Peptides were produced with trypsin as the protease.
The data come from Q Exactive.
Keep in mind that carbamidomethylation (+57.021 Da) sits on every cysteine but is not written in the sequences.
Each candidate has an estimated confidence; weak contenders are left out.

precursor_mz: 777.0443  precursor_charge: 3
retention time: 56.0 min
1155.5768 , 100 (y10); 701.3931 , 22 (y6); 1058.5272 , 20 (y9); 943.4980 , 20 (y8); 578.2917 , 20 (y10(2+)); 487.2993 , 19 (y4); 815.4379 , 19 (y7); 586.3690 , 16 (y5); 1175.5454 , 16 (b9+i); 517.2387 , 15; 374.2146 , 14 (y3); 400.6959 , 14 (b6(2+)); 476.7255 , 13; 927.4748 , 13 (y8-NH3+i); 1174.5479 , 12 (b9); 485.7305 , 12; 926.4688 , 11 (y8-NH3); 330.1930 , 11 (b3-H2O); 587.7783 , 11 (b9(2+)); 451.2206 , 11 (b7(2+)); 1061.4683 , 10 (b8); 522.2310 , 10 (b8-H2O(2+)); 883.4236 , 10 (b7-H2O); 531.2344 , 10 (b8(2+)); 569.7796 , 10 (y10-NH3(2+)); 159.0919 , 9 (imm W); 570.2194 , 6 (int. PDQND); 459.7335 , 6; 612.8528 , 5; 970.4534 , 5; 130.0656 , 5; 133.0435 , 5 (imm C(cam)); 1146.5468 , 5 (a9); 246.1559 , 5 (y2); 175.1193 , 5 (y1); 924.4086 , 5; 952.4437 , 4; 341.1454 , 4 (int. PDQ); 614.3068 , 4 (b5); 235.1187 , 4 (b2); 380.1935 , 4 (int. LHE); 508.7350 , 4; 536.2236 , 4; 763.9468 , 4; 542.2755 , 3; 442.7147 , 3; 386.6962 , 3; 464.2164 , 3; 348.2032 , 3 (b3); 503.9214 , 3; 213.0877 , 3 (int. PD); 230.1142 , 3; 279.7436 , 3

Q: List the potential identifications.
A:
* HPLHEWTCLPDQNDVIQAR: 99%

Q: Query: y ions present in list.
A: y1, y2, y3, y4, y5, y6, y7, y8, y9 and y10.